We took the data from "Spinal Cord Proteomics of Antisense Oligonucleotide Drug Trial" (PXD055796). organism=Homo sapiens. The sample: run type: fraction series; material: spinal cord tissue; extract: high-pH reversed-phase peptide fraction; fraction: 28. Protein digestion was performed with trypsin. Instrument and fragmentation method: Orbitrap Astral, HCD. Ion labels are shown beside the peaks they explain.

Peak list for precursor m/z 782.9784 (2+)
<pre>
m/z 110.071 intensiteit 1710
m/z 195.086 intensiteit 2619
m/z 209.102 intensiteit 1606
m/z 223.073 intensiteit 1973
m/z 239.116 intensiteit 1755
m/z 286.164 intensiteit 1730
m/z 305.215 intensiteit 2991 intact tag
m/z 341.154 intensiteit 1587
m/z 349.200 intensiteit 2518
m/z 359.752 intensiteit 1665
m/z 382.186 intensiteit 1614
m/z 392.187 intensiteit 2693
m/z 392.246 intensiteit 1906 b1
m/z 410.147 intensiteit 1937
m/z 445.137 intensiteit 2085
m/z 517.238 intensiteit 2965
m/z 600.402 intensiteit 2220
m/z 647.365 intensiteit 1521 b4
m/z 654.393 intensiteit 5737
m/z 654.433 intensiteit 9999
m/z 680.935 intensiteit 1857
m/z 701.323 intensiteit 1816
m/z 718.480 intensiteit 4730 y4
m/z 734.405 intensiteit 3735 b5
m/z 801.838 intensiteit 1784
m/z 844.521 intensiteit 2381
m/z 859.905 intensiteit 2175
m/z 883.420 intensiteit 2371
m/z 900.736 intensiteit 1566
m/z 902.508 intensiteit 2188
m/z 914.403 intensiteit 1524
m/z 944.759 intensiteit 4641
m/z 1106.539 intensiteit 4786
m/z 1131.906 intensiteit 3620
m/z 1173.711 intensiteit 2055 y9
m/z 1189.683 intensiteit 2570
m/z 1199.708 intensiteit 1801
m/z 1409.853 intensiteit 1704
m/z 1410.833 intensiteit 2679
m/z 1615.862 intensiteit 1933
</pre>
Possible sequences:
#1 [TMTpro]-SGPTSLPLGK[TMTpro] (90%)
Explained intensity: 16%
Bond coverage: 4 of 9
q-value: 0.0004
Precursor neutral mass: 1563.942 Da
Residues the ladder does not order: G2-T4, P7-K10